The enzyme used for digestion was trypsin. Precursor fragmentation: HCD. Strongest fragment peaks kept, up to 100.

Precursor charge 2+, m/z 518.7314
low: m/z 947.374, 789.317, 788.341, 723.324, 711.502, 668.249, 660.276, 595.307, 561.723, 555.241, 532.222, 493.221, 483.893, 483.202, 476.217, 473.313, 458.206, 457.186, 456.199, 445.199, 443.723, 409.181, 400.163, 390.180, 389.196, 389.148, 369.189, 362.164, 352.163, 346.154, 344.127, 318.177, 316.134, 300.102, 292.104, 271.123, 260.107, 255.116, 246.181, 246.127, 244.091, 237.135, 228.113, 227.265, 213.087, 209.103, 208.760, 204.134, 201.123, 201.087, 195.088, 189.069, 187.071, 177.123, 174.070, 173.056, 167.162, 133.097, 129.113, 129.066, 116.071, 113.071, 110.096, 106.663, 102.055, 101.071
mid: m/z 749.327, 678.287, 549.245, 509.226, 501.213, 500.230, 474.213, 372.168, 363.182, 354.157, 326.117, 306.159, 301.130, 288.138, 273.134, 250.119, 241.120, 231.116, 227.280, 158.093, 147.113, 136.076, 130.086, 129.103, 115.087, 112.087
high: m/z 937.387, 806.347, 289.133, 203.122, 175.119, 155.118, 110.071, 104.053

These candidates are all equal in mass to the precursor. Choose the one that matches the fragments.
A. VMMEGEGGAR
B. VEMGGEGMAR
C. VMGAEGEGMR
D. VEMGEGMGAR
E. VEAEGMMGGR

It's C: VMGAEGEGMR.

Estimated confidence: confident, 99%
Ion assignments: 101.071 -> internal-GA-CO | 102.055 -> imm(E) | 104.053 -> imm(M) | 112.087 -> imm(R-NH3) | 129.066 -> internal-GA | 129.113 -> imm(R) | 158.093 -> y1-NH3 | 175.119 -> y1 | 187.071 -> internal-EG | 189.069 -> internal-MG | 201.087 -> internal-AE | 203.122 -> a2 | 231.116 -> b2 | 244.091 -> internal-GEG | 260.107 -> internal-MGA | 288.138 -> b3 | 289.133 -> y2-NH3 | 306.159 -> y2 | 346.154 -> y3-NH3 | 363.182 -> y3 | 389.148 -> internal-MGAE | 474.213 -> y4-H2O | 532.222 -> y5-NH3 | 549.245 -> y5 | 660.276 -> y6-H2O | 678.287 -> y6 | 749.327 -> y7 | 788.341 -> y8-H2O | 789.317 -> y8-NH3 | 806.347 -> y8 | 937.387 -> y9